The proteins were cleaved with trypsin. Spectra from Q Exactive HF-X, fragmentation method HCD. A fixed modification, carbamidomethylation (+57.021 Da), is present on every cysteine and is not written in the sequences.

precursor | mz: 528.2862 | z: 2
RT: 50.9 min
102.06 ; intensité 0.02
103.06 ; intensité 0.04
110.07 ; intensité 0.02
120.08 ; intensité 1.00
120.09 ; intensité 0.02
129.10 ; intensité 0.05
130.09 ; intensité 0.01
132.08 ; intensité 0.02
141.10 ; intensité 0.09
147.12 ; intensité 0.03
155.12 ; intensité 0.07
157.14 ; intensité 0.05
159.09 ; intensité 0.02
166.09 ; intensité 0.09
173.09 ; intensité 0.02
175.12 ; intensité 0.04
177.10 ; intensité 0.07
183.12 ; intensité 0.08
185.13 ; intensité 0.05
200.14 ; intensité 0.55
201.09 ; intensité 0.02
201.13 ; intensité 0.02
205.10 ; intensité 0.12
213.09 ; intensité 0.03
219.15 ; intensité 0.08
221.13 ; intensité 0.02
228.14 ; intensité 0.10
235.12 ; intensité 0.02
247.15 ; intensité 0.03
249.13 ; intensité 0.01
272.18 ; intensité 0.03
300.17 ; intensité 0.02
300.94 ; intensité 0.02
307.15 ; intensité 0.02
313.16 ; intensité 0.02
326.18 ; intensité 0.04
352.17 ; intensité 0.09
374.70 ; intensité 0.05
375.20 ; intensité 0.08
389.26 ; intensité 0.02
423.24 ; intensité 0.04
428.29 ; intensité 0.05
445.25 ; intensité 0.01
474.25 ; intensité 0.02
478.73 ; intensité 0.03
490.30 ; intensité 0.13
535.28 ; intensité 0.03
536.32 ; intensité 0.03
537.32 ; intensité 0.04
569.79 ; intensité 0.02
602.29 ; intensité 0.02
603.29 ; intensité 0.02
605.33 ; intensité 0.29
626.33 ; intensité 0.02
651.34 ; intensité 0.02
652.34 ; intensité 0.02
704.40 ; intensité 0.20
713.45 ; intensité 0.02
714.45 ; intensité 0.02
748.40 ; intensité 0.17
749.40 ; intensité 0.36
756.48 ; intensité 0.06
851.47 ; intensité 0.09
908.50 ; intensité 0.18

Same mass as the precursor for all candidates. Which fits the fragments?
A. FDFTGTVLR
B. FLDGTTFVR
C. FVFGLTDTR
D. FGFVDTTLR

Candidate D, FGFVDTTLR.

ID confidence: almost certain, 99%
Assigned peaks: 120.08 F immonium, 175.12 y1, 177.10 a2, 205.10 b2, 219.15 int FV-CO, 247.15 int FV, 352.17 b3, 389.26 y3, 490.30 y4, 605.33 y5, 704.40 y6, 851.47 y7, 908.50 y8